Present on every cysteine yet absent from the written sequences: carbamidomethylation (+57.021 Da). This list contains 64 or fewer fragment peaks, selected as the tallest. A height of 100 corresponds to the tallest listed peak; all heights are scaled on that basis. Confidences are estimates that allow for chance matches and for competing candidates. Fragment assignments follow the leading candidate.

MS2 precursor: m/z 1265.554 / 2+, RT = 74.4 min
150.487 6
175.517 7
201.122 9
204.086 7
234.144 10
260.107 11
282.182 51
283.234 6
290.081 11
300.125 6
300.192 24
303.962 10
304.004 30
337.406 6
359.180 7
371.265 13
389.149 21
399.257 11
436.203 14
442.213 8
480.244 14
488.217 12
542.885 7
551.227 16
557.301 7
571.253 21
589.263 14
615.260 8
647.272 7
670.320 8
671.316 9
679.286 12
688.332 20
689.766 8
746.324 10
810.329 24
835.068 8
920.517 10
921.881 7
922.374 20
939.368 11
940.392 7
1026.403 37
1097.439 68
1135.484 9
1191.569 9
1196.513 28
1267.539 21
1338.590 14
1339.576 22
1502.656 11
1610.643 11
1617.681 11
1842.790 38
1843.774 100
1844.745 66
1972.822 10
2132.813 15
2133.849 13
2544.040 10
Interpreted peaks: 234.14 y2+ +SK, 436.20 y4+ +SD, 551.23 y5+ +D, 679.29 y6+ +Q, 810.33 y7+ +M, 939.37 y8+ +E, 1026.40 y9+ +S, 1097.44 y10+ +A, 1196.51 y11+ +V, 1267.54 y12+ +A, 1338.59 y13+ +A, 1842.79 y17+, 921.88 y17++, 201.12 b2+ +VT, 300.19 b3+ +V, 399.26 b4+ +V, 688.33 b6+ +CE, 282.18 b3-H2O+, 670.32 b6-H2O+, 371.27 a4+, 260.11 internal VC, 290.08 internal CE, 389.15 internal VCE, 488.22 internal VVCE
Best candidate: VTVVCEPEDYAAVASEMQDSDSK (confidence 99%)
Modified residues: only the fixed ones | Elemental formula: C104H164N26O43S2 | Calculated mass: 2529.0887 Da | Backbone bonds with an ion: 15 of 22 | Precursor neutral mass: 2529.093 Da | Order taken from the database: V1-T2, C5-E6, P7-Y10, S20-D21, S22-K23

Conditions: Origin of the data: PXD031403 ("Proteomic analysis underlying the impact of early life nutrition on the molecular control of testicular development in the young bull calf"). Organism of origin: Bos taurus. Conditions of this sample: material: testes parenchyma. Proteins were proteolysed with trypsin. MS2 spectra: HCD, acquired on Q Exactive.